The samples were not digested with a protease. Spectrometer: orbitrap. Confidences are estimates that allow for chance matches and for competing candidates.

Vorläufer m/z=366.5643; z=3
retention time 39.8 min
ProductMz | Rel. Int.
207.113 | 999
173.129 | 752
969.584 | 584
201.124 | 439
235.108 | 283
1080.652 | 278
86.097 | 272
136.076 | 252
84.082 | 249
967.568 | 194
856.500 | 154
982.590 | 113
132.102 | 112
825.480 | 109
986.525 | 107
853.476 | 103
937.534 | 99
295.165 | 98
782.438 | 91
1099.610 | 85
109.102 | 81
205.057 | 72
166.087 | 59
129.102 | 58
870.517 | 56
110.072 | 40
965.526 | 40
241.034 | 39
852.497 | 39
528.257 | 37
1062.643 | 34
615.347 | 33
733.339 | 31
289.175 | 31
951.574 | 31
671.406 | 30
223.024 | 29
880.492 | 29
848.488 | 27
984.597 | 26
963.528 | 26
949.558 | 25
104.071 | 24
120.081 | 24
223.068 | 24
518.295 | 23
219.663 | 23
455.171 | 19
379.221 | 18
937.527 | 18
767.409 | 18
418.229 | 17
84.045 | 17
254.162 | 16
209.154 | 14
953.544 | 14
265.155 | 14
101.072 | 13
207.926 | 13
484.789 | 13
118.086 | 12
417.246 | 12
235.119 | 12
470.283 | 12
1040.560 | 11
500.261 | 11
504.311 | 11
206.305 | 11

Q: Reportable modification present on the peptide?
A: Modifications to report: none.

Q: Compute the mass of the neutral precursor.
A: First m/z − 1.00728, then × 3: 1096.671 Da.

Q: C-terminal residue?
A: Leucine or isoleucine [L/I].

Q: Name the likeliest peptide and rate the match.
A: KVRVPTERL, 99%

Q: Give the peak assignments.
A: y1 = 132.102 | y3 = 417.246 | y4 = 518.295 | y5 = 615.347 | y7 = 870.517 | y8 = 969.584 | y8-H2O = 951.574 | b8-NH3 = 949.558 | imm E-H2O = 84.045 | imm K-NH3 = 84.082 | imm L/I = 86.097